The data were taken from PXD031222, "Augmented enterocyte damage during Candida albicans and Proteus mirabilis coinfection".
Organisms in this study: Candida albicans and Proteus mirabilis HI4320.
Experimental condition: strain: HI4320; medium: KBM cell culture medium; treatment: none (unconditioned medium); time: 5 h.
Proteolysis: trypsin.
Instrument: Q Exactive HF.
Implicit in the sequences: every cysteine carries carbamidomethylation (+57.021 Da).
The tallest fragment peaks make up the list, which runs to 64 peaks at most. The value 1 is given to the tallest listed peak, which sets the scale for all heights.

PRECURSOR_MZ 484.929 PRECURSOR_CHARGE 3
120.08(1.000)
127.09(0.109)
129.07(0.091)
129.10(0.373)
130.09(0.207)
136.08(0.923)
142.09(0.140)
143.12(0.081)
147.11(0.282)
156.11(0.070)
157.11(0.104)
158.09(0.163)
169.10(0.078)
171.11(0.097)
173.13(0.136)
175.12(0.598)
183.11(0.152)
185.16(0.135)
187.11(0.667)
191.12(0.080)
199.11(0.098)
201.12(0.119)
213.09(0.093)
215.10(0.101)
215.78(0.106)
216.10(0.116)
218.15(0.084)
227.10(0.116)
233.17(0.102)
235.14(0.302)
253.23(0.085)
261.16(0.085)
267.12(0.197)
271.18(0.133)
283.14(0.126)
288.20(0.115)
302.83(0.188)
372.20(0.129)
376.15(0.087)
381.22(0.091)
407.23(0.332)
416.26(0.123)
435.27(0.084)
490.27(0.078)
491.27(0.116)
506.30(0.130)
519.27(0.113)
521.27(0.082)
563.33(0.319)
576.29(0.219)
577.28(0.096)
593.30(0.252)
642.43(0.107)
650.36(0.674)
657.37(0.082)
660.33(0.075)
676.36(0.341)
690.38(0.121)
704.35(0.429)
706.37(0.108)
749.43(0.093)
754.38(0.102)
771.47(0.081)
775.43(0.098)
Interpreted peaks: 175.12 = y1 +R, 288.20 = y2 +I, 435.27 = y3 +F, 506.30 = y4 +A, 563.33 = y5 +G, 650.36 = y6 +S, 749.43 = y7 +V, 372.20 = b3 +RQS, 519.27 = b4 +F, 576.29 = b5 +G, 704.35 = b6 +Q, 157.11 = y1-H2O, 158.09 = y1-NH3, 271.18 = y2-NH3, 491.27 = a4, 676.36 = a6, 216.10 = internal-SGA, 120.08 = immonium F
Candidates, best first:
- RQSFGQVSGAFIR: almost certain, 99%
Modified residues: none | Molecular formula: C64H101N21O18 | Protein's organism: Proteus mirabilis